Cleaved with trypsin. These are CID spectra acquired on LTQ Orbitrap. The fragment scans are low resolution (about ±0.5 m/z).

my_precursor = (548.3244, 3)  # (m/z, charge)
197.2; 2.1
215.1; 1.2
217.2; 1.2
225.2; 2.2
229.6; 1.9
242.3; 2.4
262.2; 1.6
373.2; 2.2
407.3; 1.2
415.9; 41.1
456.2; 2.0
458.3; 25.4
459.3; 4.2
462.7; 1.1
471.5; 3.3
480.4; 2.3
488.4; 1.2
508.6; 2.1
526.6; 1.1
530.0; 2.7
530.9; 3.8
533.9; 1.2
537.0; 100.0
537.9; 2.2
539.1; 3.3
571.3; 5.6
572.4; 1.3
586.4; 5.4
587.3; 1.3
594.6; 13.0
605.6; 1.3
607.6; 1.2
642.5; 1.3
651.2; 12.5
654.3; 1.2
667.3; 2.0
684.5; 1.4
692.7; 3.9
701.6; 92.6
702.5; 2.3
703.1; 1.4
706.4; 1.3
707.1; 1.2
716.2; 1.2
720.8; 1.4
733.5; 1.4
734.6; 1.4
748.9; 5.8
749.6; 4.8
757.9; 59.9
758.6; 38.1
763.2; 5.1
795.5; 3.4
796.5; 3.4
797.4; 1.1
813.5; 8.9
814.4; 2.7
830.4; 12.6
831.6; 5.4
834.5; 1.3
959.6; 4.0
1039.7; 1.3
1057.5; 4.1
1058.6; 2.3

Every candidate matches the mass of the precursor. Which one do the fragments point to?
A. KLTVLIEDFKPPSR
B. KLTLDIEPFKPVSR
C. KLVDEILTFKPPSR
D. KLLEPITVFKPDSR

KLTLDIEPFKPVSR, choice B.

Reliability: 0.99
Explained peaks:
| m/z | ion |
|---|---|
| 225.2 | b2-NH3 |
| 242.3 | b2 |
| 415.9 | y7 2+ |
| 458.3 | y4 |
| 459.3 | y4 isotope |
| 480.4 | y8 2+ |
| 537.0 | y9 2+ |
| 571.3 | b5 |
| 572.4 | b5 isotope |
| 586.4 | y5 |
| 587.3 | y5 isotope |
| 594.6 | y10 2+ |
| 651.2 | y11 2+ |
| 667.3 | b6-NH3 |
| 701.6 | y12 2+ |
| 757.9 | y13 2+ |
| 795.5 | b7-H2O |
| 813.5 | b7 |
| 814.4 | b7 isotope |
| 830.4 | y7 |
| 831.6 | y7 isotope |
| 959.6 | y8 |
| 1057.5 | b9 |
| 1058.6 | b9 isotope |